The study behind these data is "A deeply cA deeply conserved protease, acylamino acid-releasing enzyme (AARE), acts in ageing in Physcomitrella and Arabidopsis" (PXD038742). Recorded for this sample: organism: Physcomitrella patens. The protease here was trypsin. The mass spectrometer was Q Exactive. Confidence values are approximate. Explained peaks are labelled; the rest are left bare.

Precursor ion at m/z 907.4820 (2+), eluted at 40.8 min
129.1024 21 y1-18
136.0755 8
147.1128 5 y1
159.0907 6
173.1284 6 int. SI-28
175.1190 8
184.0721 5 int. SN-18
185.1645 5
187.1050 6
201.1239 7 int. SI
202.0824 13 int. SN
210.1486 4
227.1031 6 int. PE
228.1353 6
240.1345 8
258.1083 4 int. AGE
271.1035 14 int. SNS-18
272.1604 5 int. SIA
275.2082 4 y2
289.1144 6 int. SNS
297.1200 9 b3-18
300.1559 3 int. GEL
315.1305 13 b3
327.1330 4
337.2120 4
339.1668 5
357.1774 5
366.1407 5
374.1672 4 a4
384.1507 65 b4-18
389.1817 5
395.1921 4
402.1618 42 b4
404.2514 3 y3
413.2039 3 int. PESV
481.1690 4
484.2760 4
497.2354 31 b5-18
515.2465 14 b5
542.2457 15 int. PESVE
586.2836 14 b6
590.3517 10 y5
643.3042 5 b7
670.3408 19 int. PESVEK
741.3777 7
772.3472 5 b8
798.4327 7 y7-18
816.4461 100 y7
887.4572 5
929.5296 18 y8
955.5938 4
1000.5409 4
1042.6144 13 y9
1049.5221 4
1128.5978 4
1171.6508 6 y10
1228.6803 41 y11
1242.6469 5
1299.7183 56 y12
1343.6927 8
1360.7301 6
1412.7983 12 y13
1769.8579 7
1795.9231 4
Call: [Acetyl]-ASNSIAGELIPESVEKK
Estimated probability: 99%
Chemical formula: C78H132N20O29
Calculated monoisotopic mass: 1812.9469 Da
Precursor mass error: +1.4 ppm
Intensity explained: 80%
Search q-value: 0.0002
From protein: Uncharacterized protein (LOC112274184, A0A2K1IRC2)
Residues the ladder does not order: A1-N3, P11-E12, S13-V14